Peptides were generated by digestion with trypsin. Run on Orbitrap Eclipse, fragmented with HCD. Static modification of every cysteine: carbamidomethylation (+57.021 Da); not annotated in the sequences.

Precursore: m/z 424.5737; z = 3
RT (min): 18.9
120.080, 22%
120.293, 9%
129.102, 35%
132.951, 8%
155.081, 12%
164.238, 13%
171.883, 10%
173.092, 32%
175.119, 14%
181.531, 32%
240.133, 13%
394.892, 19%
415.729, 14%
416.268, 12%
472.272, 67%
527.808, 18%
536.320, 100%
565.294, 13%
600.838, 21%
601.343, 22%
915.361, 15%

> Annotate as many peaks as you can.
a2 (173.092), y1 (175.119), y6(2+) (415.729), y3 (416.268), y7(2+) (472.272), y8-NH3(2+) (527.808), y8(2+) (536.320), y9(2+) (600.838), y9(2+) iso1 (601.343)

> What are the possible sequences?
1. AEKLERELQR: confident

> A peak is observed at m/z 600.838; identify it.
The ion y9(2+) gives the peak at m/z 600.838; it corresponds to the last 9 residues (EKLERELQR), charge 2+.

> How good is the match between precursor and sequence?
The m/z should be 424.5737 in theory, so the error is -0.1 ppm.